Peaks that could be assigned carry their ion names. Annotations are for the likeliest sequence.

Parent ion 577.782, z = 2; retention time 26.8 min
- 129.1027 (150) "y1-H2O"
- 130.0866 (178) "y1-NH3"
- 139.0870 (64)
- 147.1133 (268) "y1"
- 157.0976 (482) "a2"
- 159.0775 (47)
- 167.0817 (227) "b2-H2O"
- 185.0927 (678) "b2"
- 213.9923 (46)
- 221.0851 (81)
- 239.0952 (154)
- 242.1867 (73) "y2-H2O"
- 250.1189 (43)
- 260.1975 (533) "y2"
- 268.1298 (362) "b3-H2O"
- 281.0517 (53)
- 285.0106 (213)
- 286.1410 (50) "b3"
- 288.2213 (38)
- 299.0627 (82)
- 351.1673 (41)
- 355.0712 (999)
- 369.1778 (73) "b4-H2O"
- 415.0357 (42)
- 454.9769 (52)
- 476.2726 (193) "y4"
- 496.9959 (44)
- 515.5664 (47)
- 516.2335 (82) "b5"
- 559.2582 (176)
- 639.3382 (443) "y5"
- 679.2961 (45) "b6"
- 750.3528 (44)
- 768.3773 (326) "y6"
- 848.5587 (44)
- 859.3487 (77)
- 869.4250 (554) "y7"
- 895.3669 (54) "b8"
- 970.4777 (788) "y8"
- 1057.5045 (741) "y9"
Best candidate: PSTTEYSEIK
Confidence in the match: confident
PTMs: none; Monoisotopic mass: 1153.5503 Da; Measured neutral mass: 1153.549 Da; Residues whose order the peaks leave open: S7-E8

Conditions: This sample is of Homo sapiens origin. Which fragmentation method? HCD.